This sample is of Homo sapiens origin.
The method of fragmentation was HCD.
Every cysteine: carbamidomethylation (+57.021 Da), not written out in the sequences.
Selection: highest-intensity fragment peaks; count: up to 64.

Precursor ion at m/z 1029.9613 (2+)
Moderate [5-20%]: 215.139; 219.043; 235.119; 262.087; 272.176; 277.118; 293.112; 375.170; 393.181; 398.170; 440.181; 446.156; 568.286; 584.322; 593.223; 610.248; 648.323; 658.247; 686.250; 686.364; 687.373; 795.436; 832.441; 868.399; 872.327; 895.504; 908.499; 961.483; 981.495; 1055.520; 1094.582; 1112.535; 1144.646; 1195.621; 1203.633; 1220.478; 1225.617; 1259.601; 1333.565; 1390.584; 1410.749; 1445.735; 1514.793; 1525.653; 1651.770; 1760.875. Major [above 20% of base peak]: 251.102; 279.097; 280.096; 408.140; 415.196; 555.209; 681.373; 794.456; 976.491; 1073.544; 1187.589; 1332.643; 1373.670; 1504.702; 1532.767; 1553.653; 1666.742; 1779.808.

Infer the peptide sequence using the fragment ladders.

From precursor m/z 1029.9613 and charge 2+, the neutral mass comes to 2057.908 Da.

y fragments, read from the C-terminus, starting with one water and one proton (19.018):
y2 280.096: +261.078 = tentatively C(+57.02) + T, or M(+15.99) + N, order unknown
y3 393.181: +113.085 = L/I
y ion 976.491: +583.310 = a gap that this step does not resolve
y ion 1073.544: +97.053 = P
y ion 1187.589: +114.045 = N
y ion 1373.670: +186.081 = W
y ion 1504.702: +131.032 = M
y ion 1651.770: +147.068 = F
What is left from the last y ion to MH+: 407.15 = a gap that this step does not resolve

b series | from N-terminus | start H+ (1.007):
b2 279.097: +278.090 = tentatively D + Y, or F + M, or M + M(+15.99), order unknown
b3 408.140: +129.043 = E
b4 555.209: +147.069 = F
b5 686.250: +131.041 = M
b6 872.327: +186.077 = W
b ion 1220.478: +348.151 = a gap that this step does not resolve
b ion 1333.565: +113.087 = L/I
b ion 1390.584: +57.019 = G
b ion 1553.653: +163.069 = Y
b ion 1666.742: +113.089 = L/I
b ion 1779.808: +113.066 = L/I
(MH+ - H2O) less the final b ion: 261.10 = tentatively C(+57.02) + T, or F + N, or M(+15.99) + N, order unknown

Across the two ladders, b 1220.478 to the complement of y 976.491: 137.05 = H

That gives [gap 278.090]EFMWNPHLGYLL[gap 261.078]; these steps do not settle the rest. Read L as L or I.

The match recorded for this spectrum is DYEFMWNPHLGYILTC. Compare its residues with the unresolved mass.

Gap 278.090 -> DY (278.090)
Gap 261.078 -> TC(+57.02) (261.078)
The whole peptide comes to 2057.902 Da, against 2057.908 measured.

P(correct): 99%
Ions assigned: y2 = 280.096; b3 = 408.140; y9 = 1073.544; a2 = 251.102; b2 = 279.097; y11 = 1373.670; b4 = 555.209; y8 = 976.491; y10 = 1187.589; y12 = 1504.702; int PHLGYI = 681.373; b12 = 1553.653; b14 = 1779.808; b13 = 1666.742; b5 = 686.250; y3 = 393.181; int PHLGY = 568.286; y13 = 1651.770; b10 = 1333.565; b6 = 872.327; int PH = 235.119; y3-H2O = 375.170; int EF = 277.118; int YE = 293.112; b11 = 1390.584; y2-H2O = 262.087; a12 = 1525.653; b9 = 1220.478; int YEF = 440.181; int LT = 215.139